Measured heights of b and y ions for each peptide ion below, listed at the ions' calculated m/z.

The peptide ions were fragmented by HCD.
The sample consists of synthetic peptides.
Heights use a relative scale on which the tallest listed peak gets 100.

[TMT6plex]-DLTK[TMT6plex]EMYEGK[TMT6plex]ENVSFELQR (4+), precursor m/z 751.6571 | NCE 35
175.119:100.0 "y1"
303.178:11.1 "y2"
345.197:59.3 "b1"
416.262:44.4 "y3"
458.281:14.8 "b2"
458.797:18.5 "b4 2+"
523.318:40.7 "b5 2+"
545.304:7.4 "y4"
559.329:7.4 "b3"
588.839:25.9 "b6 2+"
628.357:7.4 "b10 3+"
670.370:14.8 "b7 2+"
671.371:22.2 "b11 3+"
692.373:11.1 "y5"
709.385:37.0 "b12 3+"
734.892:22.2 "b8 2+"
742.408:18.5 "b13 3+"
763.402:7.4 "b9 2+"
768.423:22.2 "y11 2+"
771.419:18.5 "b14 3+"
779.405:22.2 "y6"
820.441:11.1 "b15 3+"
832.944:7.4 "y12 2+"
849.449:7.4 "y17 3+"
863.456:33.3 "b16 3+"
878.473:7.4 "y7"
887.144:11.1 "y18 3+"
901.150:3.7 "b17 3+"
914.476:7.4 "y13 2+"
943.836:18.5 "b18 3+"
979.996:7.4 "y14 2+"
992.516:11.1 "y8"
1121.559:7.4 "y9"

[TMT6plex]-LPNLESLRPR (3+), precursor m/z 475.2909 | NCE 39
175.119:23.0 "y1"
214.640:2.0 "y3 2+"
271.182:7.0 "y4 2+"
272.172:38.0 "y2"
314.698:69.0 "y5 2+"
343.254:100.0 "b1"
379.219:4.0 "y6 2+"
428.273:3.0 "y3"
435.761:6.0 "y7 2+"
440.307:3.0 "b2"
492.783:4.0 "y8 2+"
541.309:71.0 "y9 2+"
554.350:52.0 "b3"
576.851:4.0 "b8 2+"
625.377:3.0 "b9 2+"
628.389:8.0 "y5"
667.434:10.0 "b4"
757.432:4.0 "y6"
796.477:4.0 "b5"
870.516:2.0 "y7"
883.509:2.0 "b6"
984.559:1.0 "y8"
1081.611:1.0 "y9"

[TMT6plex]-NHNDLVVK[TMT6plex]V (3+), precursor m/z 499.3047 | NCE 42
241.140:10.0 "b2 2+"
298.161:19.0 "b3 2+"
344.213:15.0 "b1"
355.675:100.0 "b4 2+"
412.217:3.0 "b5 2+"
475.344:24.0 "y2"
481.272:16.0 "b2"
574.413:23.0 "y3"
595.315:2.0 "b3"
673.481:9.0 "y4"
710.342:11.0 "b4"
823.426:2.0 "b5"

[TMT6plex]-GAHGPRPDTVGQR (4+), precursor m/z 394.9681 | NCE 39
175.119:35.0 "y1"
248.147:25.0 "b3 2+"
269.159:2.0 "b6 3+"
276.658:6.0 "b4 2+"
287.192:38.0 "b1"
303.178:6.0 "y2"
339.852:16.0 "b8 3+"
358.229:100.0 "b2"
360.199:65.0 "y3"
403.235:7.0 "b6 2+"
451.762:2.0 "b7 2+"
459.267:13.0 "y4"
464.752:1.0 "y8 2+"
495.288:9.0 "b3"
509.275:70.0 "b8 2+"
513.278:12.0 "y9 2+"
541.789:25.0 "y10 2+"
552.309:7.0 "b4"
559.799:4.0 "b9 2+"
560.315:22.0 "y5"
675.342:4.0 "y6"
772.395:17.0 "y7"

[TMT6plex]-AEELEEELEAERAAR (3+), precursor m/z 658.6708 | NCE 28
175.119:88.0 "y1"
237.151:100.0 "y4 2+"
246.156:8.0 "y2"
301.207:17.0 "b1"
301.672:3.0 "y5 2+"
317.193:21.0 "y3"
337.191:72.0 "y6 2+"
401.712:13.0 "y7 2+"
430.250:22.0 "b2"
458.254:79.0 "y8 2+"
473.294:2.0 "y4"
522.775:52.0 "y9 2+"
559.292:48.0 "b3"
587.297:50.0 "y10 2+"
602.337:3.0 "y5"
651.818:8.0 "y11 2+"
672.377:42.0 "b4"
673.374:22.0 "y6"
708.360:17.0 "y12 2+"
772.881:10.0 "y13 2+"
801.419:39.0 "b5"
802.417:25.0 "y7"
829.410:10.0 "b12 2+"
837.402:10.0 "y14 2+"
864.928:6.0 "b13 2+"
900.447:28.0 "b14 2+"
930.462:26.0 "b6"
1059.504:30.0 "b7"
1172.588:3.0 "b8"
1173.586:4.0 "y10"
1301.631:3.0 "b9"
1302.628:5.0 "y11"
1501.711:2.0 "b11"